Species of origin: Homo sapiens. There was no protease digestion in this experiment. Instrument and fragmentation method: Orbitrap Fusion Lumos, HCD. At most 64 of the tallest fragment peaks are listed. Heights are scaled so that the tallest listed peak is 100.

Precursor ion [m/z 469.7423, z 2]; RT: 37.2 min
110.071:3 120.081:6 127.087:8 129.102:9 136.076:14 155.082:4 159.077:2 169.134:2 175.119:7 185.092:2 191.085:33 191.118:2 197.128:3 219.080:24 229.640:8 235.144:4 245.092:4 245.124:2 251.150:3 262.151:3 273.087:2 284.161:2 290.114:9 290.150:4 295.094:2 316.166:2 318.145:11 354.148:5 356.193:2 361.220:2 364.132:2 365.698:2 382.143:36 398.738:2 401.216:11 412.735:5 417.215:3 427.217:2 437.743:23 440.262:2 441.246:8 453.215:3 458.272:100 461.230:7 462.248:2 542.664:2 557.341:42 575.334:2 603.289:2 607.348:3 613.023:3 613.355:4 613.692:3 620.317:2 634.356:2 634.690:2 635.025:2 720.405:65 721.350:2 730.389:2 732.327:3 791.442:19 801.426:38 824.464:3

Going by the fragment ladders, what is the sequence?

The precursor, m/z 469.7423 with charge state 2+, has neutral mass 937.470 Da.

For the y series, read from the C-terminus and start from water plus a proton (19.018):
y1 175.119: +156.101 = R
y2 262.151: +87.032 = S
y3 361.220: +99.069 = V
y4 458.272: +97.052 = P
y5 557.341: +99.069 = V
y6 720.405: +163.064 = Y
y7 791.442: +71.037 = A
Whole peptide (MH+) minus the last y ion: 147.04 = M(+15.99)

The b ions, taken from the N-terminus, build up from a proton (1.007):
b2 219.080: +218.073 = possibly A + M(+15.99), or M + S
b3 382.143: +163.063 = Y

The matched sequence, M[+15.9949]AYVPVSR, has a theoretical mass of 937.469 Da.

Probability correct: 0.99
Fragment annotation: {"immonium Y": 136.076, "b2-CH4SO": 155.082, "internal-VP-CO": 169.134, "y1": 175.119, "a2": 191.085, "internal-VP": 197.128, "b2": 219.080, "y4++": 229.640, "y2-NH3": 245.124, "y2": 262.151, "internal-PVS": 284.161, "b3-CH4SO": 318.145, "a3": 354.148, "y3": 361.220, "b3-H2O": 364.132, "b3": 382.143, "b4-CH4SO": 417.215, "parent-CH4SO++": 437.743, "y4-H2O": 440.262, "y4-NH3": 441.246, "y4": 458.272, "parent-NH3++": 461.230, "y5": 557.341, "y6": 720.405, "y7": 791.442}